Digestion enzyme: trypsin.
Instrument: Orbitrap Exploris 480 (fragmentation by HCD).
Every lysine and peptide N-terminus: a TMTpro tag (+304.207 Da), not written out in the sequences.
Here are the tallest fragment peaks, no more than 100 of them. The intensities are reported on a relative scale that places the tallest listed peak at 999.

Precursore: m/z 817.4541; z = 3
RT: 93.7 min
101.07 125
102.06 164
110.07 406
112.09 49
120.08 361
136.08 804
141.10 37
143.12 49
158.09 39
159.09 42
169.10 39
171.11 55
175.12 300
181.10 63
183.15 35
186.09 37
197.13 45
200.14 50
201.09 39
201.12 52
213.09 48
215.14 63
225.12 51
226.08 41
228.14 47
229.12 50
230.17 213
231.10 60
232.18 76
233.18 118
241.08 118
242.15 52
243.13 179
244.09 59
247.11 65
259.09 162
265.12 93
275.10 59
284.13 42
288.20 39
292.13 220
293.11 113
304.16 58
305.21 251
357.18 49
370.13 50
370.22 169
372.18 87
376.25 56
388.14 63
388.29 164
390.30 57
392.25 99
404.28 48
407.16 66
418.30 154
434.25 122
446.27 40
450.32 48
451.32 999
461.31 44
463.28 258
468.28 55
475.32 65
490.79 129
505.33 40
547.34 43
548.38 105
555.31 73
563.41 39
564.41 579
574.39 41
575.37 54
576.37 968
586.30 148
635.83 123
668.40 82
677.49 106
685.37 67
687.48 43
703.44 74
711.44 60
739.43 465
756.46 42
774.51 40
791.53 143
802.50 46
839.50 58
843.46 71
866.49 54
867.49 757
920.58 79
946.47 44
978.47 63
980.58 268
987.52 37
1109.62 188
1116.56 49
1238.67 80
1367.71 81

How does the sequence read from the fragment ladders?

Neutral precursor mass: 2449.340 Da, from m/z 817.4541 at charge 3+.

y series (read from the C-terminus; start 19.018, water plus a proton):
y1 451.32: +432.30 = K(+304.21)
y2 564.41: +113.09 = L/I
y3 677.49: +113.08 = L/I
y4 791.53: +114.04 = N
y5 920.58: +129.05 = E
What remains between the final y ion and the whole peptide (MH+)? 1529.77 = a gap that this step does not resolve

b series | from N-terminus | start H+ (1.007):
b1 392.25: +391.24 = S with the terminal +304.21
b2 463.28: +71.03 = A
b3 576.37: +113.09 = L/I
b4 739.43: +163.06 = Y
b5 867.49: +128.06 = Q
b6 980.58: +113.09 = L/I
b7 1109.62: +129.04 = E
b8 1238.67: +129.05 = E
b9 1367.71: +129.04 = E

Joining the ladders at b 1367.71 and y 920.58: 163.07 = Y

It matches SAIYQLEEEYENLLK, which is 2449.324 Da by calculation. The ladders do not distinguish L from I.

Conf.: 0.99
Peak assignments: 101.07: Q immonium, 102.06: E immonium, 136.08: Y immonium, 200.14: internal NL-CO, 215.14: internal LE-CO, 225.12: internal LE-H2O, 226.08: internal EN-H2O, 228.14: internal NL, 231.10: internal EE-CO, 241.08: internal EE-H2O, 242.15: internal QL, 243.13: internal LE, 244.09: internal EN, 259.09: internal EE, 265.12: internal EY-CO, 275.10: internal EY-H2O, 292.13: internal YQ, 293.11: internal EY, 305.21: whole tag, 357.18: internal ENL, 370.13: internal EEE-H2O, 372.18: internal LEE, 388.14: internal EEE, 392.25: b1+, 407.16: internal YEN, 451.32: y1+, 463.28: b2+, 548.38: a3+, 564.41: y2+, 576.37: b3+, 677.49: y3+, 711.44: a4+, 739.43: b4+, 774.51: y4-NH3+, 791.53: y4+, 839.50: a5+, 867.49: b5+, 920.58: y5+, 980.58: b6+, 1109.62: b7+, 1238.67: b8+, 1367.71: b9+